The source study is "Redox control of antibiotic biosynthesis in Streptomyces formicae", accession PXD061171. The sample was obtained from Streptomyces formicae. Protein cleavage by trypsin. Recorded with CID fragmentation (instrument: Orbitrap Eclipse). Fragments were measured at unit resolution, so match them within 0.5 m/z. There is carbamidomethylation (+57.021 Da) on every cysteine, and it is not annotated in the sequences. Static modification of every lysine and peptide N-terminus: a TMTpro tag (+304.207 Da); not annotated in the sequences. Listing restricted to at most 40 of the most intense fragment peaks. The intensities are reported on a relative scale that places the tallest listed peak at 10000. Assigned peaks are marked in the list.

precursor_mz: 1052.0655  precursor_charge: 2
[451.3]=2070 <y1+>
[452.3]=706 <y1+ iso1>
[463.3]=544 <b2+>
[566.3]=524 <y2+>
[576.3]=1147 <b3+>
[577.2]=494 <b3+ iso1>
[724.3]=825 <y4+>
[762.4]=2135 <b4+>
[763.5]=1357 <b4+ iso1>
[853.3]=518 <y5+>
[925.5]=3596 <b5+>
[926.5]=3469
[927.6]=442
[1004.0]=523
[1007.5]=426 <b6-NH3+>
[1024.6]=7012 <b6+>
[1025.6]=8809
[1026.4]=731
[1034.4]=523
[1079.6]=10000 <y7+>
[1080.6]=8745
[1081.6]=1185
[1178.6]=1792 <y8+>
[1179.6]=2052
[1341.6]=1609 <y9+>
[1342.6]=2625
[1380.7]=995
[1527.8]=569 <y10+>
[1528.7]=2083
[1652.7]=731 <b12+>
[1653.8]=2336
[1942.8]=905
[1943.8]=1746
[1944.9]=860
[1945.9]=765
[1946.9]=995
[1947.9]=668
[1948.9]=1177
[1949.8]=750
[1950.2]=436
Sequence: GTLWYVPEESADK - confident
Calculated monoisotopic mass: 2102.1181 Da
Precursor error: -0.8 ppm
Intensity explained: 46%
Source protein: Desferrioxamine E transporter (KY5_2920, A0A291Q8Q3)
Residues: 149-161
Organism: Streptomyces formicae
Measured neutral mass: 2102.116 Da